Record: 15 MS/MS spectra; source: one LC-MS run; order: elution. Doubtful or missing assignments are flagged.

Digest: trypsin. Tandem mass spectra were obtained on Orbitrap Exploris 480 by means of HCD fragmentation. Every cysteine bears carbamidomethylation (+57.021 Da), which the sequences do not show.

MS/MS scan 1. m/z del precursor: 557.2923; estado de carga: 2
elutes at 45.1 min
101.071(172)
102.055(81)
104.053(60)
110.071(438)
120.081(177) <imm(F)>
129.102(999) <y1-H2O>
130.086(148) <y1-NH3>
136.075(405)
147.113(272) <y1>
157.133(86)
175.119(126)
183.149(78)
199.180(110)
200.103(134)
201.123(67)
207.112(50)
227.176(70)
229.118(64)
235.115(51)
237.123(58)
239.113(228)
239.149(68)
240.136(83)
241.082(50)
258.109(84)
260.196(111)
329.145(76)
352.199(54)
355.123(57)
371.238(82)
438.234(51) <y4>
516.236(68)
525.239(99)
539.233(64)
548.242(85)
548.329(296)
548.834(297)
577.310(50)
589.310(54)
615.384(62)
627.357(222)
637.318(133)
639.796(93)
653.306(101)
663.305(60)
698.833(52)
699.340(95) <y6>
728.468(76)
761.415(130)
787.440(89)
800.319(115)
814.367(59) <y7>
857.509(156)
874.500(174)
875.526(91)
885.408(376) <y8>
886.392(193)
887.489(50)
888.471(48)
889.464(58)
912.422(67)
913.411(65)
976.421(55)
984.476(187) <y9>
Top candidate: KVADNFSGFK via the M+1 peak (0.99)
Modified residues: none
Theoretical neutral mass: 1111.5662 Da
Intensity explained: 28%
Observed mass: 1112.570 Da (M+1 peak)

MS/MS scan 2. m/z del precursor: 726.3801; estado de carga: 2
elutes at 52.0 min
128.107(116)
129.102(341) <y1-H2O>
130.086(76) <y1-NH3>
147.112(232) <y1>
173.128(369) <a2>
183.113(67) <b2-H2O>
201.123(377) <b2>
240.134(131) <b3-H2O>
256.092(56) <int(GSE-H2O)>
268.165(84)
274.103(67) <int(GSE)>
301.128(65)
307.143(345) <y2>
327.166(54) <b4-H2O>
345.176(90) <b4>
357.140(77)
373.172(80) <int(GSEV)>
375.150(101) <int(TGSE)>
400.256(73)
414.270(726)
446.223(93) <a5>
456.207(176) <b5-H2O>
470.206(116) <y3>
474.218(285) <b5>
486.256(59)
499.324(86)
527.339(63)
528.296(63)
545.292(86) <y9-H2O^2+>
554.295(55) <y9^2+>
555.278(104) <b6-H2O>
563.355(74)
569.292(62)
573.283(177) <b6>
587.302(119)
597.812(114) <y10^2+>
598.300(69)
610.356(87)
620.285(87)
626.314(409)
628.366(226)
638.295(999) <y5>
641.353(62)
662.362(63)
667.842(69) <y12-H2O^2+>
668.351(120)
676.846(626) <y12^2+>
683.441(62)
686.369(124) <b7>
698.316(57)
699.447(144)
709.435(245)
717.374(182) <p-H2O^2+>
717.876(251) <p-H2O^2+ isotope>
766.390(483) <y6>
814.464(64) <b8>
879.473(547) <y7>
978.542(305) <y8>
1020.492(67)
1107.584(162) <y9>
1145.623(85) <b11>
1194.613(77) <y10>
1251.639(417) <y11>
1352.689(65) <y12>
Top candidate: VTGSEVLKPAYCK (0.99)
Modified residues: only the fixed ones
Theoretical neutral mass: 1450.7490 Da
Intensity explained: 71%
Observed mass: 1450.746 Da
Termini: one end was not made by the enzyme

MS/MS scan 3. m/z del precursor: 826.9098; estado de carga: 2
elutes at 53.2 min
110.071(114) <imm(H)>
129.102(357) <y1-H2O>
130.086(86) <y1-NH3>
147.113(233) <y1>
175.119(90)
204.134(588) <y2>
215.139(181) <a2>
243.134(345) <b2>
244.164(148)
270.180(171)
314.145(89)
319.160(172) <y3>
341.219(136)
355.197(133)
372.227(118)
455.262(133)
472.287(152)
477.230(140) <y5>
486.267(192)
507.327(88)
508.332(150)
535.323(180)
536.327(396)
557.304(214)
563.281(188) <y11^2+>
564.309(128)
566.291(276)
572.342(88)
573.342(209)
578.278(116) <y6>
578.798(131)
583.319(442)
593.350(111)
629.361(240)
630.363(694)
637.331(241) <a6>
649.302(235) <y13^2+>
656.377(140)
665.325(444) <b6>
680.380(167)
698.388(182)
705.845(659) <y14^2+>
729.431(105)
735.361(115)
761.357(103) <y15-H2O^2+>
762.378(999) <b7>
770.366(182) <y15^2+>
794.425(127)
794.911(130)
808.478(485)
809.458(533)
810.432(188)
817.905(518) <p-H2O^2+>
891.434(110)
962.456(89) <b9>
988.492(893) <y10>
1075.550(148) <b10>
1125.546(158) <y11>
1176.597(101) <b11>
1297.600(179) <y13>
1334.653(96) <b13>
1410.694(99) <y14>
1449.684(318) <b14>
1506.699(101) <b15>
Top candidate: IEIGDHPEALTSAN[+0.9840]GK (0.99)
Modified residues: deamidation on N14
Theoretical neutral mass: 1651.8053 Da
Intensity explained: 54%
Observed mass: 1651.805 Da

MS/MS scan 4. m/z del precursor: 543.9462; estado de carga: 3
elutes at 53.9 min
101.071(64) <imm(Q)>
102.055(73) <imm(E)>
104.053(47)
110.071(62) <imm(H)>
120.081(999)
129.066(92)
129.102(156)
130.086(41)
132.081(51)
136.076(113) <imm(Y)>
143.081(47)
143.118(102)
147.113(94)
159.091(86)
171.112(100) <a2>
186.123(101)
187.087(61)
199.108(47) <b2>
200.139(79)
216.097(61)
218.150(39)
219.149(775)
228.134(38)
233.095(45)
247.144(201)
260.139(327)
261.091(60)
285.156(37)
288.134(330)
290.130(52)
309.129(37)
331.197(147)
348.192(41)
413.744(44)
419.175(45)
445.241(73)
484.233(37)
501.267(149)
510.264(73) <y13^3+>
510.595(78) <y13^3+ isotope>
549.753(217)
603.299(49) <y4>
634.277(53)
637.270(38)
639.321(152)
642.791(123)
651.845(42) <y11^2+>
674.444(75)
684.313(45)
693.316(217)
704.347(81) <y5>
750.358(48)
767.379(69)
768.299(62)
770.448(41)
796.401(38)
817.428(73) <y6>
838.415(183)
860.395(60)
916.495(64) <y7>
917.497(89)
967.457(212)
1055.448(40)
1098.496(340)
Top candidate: TPEN[+0.9840]GTIVITHYQR (0.80); or something unlisted (0.20)
Observed mass: 1628.817 Da

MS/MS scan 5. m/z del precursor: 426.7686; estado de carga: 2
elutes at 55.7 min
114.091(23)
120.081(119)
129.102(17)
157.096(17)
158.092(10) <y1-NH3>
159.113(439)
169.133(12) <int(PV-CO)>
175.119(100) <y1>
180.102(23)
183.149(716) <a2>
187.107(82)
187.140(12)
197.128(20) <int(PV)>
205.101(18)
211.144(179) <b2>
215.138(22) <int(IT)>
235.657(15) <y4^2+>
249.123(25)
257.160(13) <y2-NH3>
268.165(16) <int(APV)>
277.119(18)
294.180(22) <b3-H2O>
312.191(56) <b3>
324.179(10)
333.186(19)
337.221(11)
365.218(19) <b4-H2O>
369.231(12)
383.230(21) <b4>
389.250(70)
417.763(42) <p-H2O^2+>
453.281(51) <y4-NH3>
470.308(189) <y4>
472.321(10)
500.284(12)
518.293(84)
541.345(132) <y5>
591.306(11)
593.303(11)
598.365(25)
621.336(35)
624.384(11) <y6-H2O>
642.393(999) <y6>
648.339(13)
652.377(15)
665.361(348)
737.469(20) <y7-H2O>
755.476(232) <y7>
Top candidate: PITAPVVR (0.99)
Modified residues: none
Theoretical neutral mass: 851.5229 Da
Intensity explained: 66%
Observed mass: 851.523 Da
Termini: one end was not made by the enzyme

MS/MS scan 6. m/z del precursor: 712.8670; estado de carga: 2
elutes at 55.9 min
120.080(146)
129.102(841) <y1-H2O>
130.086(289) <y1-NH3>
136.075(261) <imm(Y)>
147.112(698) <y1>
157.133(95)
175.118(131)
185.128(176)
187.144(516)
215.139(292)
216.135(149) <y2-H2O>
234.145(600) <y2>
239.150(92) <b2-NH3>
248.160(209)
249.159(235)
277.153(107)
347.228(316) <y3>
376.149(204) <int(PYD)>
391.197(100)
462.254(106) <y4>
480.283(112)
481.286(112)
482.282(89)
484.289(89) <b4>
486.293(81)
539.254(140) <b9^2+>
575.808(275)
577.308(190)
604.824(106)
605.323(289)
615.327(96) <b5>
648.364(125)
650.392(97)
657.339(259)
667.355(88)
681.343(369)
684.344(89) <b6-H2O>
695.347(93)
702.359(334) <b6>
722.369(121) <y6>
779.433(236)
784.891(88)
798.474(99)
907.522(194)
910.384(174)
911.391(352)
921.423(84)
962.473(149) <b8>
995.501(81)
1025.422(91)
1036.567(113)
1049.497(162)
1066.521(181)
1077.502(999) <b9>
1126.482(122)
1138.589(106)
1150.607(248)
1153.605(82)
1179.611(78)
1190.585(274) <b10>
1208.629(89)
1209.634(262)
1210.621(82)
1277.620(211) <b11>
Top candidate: VRVEMSPYDLSK via the M+1 peak (0.99)
Modified residues: none
Theoretical neutral mass: 1422.7177 Da
Intensity explained: 46%
Observed mass: 1423.719 Da (M+1 peak)

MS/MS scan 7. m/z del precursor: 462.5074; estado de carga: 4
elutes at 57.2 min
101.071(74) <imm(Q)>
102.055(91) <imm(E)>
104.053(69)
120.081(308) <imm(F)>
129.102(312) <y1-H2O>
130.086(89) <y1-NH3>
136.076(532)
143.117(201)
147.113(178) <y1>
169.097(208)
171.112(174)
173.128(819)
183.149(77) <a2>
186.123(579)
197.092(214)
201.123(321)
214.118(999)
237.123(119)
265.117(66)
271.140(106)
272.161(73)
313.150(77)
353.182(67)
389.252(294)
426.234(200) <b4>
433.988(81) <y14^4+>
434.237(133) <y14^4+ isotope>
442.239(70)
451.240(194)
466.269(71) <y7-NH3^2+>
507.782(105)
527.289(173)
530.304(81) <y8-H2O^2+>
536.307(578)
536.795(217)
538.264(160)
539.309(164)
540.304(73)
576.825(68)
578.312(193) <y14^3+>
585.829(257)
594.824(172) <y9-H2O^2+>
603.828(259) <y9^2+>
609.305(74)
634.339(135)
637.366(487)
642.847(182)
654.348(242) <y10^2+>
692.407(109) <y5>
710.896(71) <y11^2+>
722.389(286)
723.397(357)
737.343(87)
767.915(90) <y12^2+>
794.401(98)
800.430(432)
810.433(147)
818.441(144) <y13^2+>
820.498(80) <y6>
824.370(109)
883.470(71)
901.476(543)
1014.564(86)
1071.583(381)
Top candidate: LPTNLTEEQKELFRK via the M+1 peak (0.99)
Modified residues: none
Theoretical neutral mass: 1844.9996 Da
Intensity explained: 23%
Observed mass: 1846.000 Da (M+1 peak)

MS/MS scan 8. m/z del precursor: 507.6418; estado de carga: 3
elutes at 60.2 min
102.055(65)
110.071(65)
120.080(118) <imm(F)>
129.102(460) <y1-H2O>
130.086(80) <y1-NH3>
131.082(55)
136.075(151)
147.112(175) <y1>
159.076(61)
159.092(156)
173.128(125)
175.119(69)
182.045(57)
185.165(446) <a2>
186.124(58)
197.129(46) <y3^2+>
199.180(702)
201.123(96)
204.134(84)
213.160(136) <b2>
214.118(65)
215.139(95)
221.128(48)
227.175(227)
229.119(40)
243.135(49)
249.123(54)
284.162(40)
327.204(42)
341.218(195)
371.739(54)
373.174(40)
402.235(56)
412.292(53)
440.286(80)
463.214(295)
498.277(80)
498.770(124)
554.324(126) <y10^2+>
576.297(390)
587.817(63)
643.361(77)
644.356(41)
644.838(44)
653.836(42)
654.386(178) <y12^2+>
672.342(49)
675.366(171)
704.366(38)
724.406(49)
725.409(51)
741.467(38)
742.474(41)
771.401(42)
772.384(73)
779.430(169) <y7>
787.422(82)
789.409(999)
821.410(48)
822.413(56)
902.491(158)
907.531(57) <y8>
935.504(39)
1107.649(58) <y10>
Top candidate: VITVTVKPTTSFVK via the M+1 peak (0.85); or something unlisted (0.15)
Modified residues: none
Theoretical neutral mass: 1518.9021 Da
Intensity explained: 26%
Observed mass: 1519.904 Da (M+1 peak)

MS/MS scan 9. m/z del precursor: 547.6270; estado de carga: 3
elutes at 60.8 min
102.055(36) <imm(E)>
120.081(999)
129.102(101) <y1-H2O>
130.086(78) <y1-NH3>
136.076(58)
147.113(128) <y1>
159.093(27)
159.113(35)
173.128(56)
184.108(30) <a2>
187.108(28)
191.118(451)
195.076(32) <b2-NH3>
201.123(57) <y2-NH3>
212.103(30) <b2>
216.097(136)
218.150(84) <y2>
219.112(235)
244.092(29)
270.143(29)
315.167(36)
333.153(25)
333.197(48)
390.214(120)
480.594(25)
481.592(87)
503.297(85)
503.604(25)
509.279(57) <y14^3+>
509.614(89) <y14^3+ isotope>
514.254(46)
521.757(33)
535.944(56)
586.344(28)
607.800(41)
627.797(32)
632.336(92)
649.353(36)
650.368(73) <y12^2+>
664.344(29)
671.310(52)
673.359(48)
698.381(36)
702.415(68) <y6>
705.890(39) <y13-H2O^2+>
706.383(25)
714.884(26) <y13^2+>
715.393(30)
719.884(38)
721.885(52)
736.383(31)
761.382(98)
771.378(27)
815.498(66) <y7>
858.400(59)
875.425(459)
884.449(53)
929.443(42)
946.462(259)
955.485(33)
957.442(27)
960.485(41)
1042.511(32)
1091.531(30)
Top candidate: NPEGANEIINKLEAK via the M+1 peak (0.90)
Modified residues: none
Theoretical neutral mass: 1638.8577 Da
Intensity explained: 18%
Observed mass: 1639.859 Da (M+1 peak)

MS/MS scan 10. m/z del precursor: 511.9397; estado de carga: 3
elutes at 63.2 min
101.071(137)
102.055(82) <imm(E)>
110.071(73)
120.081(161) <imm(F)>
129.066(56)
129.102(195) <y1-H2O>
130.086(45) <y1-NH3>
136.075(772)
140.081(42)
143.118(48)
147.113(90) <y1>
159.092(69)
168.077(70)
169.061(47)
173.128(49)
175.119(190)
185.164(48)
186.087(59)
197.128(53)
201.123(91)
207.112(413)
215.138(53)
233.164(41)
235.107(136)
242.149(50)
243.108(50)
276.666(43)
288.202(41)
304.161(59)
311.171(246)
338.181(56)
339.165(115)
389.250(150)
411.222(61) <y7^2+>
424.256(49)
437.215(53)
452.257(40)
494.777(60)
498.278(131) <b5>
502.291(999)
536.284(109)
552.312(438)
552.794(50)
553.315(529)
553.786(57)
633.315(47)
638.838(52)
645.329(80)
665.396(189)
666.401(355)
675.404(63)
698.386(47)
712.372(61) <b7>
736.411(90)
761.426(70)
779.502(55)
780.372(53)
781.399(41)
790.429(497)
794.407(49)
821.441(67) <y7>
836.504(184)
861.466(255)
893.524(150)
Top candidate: RLGNGVDPFSTIEK via the M+1 peak (0.40); or something unlisted (0.60)
Observed mass: 1532.797 Da (M+1 peak)

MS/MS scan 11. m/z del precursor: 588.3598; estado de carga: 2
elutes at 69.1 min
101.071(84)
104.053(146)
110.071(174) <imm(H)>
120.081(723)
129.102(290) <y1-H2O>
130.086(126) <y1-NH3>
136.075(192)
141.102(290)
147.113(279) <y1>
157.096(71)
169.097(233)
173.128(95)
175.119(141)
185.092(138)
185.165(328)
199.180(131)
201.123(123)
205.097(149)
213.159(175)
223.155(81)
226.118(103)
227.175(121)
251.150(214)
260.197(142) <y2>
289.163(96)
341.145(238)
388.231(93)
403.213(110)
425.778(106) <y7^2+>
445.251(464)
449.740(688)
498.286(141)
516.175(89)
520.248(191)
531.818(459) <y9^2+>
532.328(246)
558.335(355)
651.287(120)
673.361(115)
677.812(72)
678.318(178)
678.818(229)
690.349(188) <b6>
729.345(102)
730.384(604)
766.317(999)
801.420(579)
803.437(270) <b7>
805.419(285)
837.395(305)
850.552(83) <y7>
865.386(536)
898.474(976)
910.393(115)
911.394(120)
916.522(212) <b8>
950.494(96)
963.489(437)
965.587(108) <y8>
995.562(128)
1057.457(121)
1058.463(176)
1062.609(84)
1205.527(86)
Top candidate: LPDHNLLLIK (0.90)
Modified residues: none
Theoretical neutral mass: 1174.7074 Da
Intensity explained: 16%
Observed mass: 1174.705 Da
Termini: one end was not made by the enzyme

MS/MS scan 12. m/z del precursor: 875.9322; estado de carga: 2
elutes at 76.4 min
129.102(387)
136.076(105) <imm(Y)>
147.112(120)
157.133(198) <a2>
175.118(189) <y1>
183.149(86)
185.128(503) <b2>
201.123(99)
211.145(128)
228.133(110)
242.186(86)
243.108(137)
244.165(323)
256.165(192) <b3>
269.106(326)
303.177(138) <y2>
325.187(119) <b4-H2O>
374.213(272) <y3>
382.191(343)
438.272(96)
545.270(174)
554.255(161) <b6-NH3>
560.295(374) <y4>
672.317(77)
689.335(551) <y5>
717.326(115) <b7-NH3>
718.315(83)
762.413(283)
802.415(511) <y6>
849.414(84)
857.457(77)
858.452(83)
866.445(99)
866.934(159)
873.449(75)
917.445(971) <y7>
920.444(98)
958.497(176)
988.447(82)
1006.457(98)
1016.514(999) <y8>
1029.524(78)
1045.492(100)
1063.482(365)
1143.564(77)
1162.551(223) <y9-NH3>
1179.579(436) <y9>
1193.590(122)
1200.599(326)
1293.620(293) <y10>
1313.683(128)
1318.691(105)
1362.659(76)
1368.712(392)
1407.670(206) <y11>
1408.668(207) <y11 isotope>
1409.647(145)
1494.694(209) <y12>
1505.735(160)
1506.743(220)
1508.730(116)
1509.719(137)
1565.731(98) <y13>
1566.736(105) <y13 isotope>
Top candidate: LAASNNYVDIEWAQR via the M+1 peak (0.99)
Modified residues: none
Theoretical neutral mass: 1748.8482 Da
Intensity explained: 53%
Observed mass: 1749.850 Da (M+1 peak)

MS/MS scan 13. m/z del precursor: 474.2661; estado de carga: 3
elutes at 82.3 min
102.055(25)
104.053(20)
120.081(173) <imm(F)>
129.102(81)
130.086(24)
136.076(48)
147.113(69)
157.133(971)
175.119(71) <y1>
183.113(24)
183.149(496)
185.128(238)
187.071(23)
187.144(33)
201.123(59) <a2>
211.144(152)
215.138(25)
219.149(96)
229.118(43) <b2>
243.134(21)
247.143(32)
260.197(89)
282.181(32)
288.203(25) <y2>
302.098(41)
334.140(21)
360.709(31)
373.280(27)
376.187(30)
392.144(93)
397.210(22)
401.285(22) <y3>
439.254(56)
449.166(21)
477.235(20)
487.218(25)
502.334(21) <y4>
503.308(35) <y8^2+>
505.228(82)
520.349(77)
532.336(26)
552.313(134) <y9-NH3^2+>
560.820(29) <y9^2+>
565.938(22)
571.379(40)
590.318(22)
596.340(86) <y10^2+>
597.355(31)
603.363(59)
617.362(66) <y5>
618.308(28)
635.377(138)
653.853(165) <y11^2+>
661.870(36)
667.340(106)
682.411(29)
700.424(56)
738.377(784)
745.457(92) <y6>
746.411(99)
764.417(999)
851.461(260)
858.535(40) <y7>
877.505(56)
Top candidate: LDADFIKDTIIR via the M+1 peak (0.99)
Modified residues: none
Theoretical neutral mass: 1418.7769 Da
Intensity explained: 15%
Observed mass: 1419.776 Da (M+1 peak)

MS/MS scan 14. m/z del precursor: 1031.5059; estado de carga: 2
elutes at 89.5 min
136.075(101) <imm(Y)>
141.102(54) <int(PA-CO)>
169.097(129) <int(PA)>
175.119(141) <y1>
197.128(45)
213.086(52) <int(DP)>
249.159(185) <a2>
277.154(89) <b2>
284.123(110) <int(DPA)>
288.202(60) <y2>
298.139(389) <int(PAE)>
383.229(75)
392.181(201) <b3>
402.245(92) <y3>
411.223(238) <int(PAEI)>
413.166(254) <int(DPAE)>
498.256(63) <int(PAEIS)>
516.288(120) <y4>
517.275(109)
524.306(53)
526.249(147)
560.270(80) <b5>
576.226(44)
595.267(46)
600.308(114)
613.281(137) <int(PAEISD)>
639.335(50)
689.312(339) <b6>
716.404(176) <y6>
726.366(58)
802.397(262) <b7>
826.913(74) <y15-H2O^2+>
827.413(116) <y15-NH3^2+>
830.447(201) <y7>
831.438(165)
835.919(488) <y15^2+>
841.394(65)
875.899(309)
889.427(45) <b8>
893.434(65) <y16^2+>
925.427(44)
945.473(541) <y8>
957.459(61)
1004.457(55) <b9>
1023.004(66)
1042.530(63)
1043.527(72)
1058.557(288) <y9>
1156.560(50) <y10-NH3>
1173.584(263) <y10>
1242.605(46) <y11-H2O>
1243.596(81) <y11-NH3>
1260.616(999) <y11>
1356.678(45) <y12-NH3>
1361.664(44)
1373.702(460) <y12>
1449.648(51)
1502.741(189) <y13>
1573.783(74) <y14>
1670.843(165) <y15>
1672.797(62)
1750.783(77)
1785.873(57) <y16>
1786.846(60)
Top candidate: LYDPAEISDLN[+0.9840]NSINNLR (0.65); or LYDPAEISDLNN[+0.9840]SINNLR (0.35)
The doubt is over which residue is modified.
Observed mass: 2060.997 Da

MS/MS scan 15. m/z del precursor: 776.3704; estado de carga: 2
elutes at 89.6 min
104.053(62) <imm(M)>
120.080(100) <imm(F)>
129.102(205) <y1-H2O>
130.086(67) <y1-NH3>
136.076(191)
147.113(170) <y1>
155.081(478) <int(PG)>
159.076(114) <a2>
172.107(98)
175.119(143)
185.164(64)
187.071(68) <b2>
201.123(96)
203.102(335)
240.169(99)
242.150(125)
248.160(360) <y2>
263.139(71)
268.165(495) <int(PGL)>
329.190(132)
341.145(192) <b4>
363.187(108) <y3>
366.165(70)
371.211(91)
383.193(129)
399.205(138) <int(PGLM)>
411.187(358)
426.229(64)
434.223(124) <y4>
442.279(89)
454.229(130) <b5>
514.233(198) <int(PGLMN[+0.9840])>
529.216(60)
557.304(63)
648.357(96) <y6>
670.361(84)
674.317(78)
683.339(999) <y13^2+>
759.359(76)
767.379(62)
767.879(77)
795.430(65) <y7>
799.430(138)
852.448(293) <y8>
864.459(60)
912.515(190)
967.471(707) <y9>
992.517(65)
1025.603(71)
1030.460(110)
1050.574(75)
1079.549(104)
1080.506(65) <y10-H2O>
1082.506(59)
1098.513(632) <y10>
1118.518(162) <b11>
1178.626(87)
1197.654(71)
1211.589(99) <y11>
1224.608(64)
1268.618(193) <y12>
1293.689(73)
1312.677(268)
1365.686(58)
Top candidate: DAPGLMN[+0.9840]GFTLADTK (0.99)
Modified residues: deamidation on N7
Theoretical neutral mass: 1550.7287 Da
Intensity explained: 60%
Observed mass: 1550.726 Da